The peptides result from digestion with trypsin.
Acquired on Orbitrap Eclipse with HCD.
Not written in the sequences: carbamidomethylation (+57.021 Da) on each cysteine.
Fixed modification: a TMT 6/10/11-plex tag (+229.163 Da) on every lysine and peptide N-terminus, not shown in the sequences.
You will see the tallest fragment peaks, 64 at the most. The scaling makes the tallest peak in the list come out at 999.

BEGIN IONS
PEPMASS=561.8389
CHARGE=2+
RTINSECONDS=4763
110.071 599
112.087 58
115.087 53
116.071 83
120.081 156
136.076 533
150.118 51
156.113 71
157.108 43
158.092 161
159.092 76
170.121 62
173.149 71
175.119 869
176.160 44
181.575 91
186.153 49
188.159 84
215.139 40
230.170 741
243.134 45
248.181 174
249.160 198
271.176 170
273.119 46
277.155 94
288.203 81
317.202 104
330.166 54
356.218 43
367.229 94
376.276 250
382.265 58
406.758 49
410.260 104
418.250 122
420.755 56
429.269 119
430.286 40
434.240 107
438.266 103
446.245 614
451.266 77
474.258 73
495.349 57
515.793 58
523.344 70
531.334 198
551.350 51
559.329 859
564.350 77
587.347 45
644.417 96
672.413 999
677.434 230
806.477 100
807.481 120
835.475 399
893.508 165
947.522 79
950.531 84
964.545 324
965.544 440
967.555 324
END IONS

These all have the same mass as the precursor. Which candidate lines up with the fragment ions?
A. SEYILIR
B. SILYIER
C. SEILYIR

C fits best. b and y ion matches: 7 for A, 4 for B and 11 for C.

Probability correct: 0.99
Peaks accounted for: 112.087 (immonium R-NH3) | 136.076 (immonium Y) | 157.108 (y1-H2O) | 158.092 (y1-NH3) | 175.119 (y1) | 215.139 (int EI-CO) | 230.170 (cleaved tag) | 243.134 (int EI) | 249.160 (int LY-CO) | 271.176 (y2-NH3) | 277.155 (int LY) | 288.203 (y2) | 317.202 (b1) | 356.218 (int EIL) | 418.250 (a2) | 434.240 (y3-NH3) | 446.245 (b2) | 451.266 (y3) | 531.334 (a3) | 559.329 (b3) | 564.350 (y4) | 644.417 (a4) | 672.413 (b4) | 677.434 (y5) | 806.477 (y6) | 807.481 (a5) | 835.475 (b5)